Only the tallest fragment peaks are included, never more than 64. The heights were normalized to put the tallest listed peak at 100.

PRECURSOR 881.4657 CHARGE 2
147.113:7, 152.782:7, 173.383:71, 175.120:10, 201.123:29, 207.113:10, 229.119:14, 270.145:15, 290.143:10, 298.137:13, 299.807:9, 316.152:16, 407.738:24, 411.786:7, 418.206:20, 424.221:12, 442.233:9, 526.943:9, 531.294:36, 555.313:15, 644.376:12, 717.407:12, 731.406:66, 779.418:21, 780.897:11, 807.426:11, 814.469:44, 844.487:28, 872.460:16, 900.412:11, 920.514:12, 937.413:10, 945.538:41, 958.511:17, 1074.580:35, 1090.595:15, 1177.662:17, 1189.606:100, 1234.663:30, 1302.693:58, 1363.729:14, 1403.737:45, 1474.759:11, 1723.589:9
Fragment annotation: 175.120 y1+, 290.143 y2+, 418.206 y3+, 531.294 y4+, 644.376 y5+, 731.406 y6+, 844.487 y7+, 945.538 y8+, 1074.580 y9+, 1189.606 y10+, 1302.693 y11+, 1403.737 y12+, 1474.759 y13+, 779.418 y14-H2O++, 270.145 b3-H2O+, 442.233 b5-H2O+, 555.313 b6-H2O+, 872.460 p-H2O++, 201.123 internal-IS, 229.119 internal-LN(deam)
Peptide: VSTATLN(deam)ETISIIQN(deam)R
Estimated probability: 0.75
Also possible: VSTATLN(deam)ETISIIQ(deam)NR, 0.20
Protein: Protein translocase subunit SecD (secD, A0A0D8FXC6)
Observed mass: 1760.917 Da

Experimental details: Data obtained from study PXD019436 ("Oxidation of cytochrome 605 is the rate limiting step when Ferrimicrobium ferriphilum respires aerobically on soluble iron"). The sample was sourced from Ferrimicrobium acidiphilum DSM 19497. The sample: strain: DSM 19497; material: cells. The protein sample was treated with trypsin for digestion. The mass spectrometer used was Orbitrap Fusion, with HCD as the fragmentation method.